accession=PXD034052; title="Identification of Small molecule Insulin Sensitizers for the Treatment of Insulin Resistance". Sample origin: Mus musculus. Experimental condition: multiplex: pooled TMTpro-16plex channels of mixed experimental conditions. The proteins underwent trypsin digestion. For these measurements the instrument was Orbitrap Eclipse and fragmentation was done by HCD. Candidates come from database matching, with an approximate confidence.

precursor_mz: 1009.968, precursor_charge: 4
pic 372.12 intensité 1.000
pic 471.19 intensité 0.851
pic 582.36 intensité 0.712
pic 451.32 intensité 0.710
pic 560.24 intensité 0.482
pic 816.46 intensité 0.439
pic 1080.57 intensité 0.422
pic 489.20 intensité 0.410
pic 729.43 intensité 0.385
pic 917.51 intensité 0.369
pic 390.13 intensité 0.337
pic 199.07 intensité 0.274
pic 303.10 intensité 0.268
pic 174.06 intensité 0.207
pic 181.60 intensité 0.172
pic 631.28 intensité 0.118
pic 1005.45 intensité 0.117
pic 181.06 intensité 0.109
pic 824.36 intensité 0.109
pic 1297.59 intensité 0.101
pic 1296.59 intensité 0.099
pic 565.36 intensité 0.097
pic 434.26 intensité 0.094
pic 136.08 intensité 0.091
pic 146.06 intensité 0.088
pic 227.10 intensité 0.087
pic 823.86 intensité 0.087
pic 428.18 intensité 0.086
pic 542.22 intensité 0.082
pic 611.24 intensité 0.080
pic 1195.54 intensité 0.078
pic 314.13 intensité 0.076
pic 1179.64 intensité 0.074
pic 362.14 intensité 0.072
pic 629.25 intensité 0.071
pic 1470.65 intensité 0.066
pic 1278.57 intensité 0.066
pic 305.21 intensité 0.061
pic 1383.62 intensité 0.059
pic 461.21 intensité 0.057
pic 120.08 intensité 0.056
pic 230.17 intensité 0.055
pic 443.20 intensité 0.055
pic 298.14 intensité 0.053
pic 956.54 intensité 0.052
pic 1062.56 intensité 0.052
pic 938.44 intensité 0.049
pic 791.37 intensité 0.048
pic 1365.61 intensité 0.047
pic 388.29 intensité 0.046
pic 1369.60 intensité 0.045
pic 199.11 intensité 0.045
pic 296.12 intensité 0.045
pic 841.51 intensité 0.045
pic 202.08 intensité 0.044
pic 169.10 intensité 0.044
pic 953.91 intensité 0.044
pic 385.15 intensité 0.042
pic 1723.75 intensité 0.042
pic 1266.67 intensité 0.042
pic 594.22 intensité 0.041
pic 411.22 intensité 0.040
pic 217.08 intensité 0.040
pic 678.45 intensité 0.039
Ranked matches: {"(+42.01)-MESVAAESSPALENEHFQETPESNNSVYTSFMK(+304.21)": 0.90}
Mods: acetylation on the N-terminus and a TMTpro tag on K33; Formula: C167[13C]7H263N41[15N]2O63S2; Matched intensity: 80%; Bonds covered: 14 of 32; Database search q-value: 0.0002; Protein match: 5'-AMP-activated protein kinase subunit gamma-1 (Prkag1, O54950); Precursor neutral mass: 4035.843 Da
Peak labels: 120.08 is imm F | 136.08 is imm Y | 146.06 is a1 | 169.10 is int(PA) | 174.06 is b1 | 199.07 is int(ES-H2O) | 199.11 is int(TP) | 202.08 is int(SN) | 217.08 is int(ES) | 227.10 is int(PE) | 296.12 is int(PES-H2O) | 303.10 is b2 | 305.21 is cleaved tag | 314.13 is int(PES) | 362.14 is a3 | 372.12 is b3-H2O | 390.13 is b3 | 411.22 is int(PALE) | 428.18 is int(PESN) | 451.32 is y1 | 461.21 is a4 | 471.19 is b4-H2O | 489.20 is b4 | 542.22 is b5-H2O | 560.24 is b5 | 582.36 is y2 | 629.25 is int(PESNNS) | 631.28 is b6 | 729.43 is y3 | 816.46 is y4 | 917.51 is y5 | 1062.56 is y6-H2O | 1080.57 is y6 | 1179.64 is y7 | 1266.67 is y8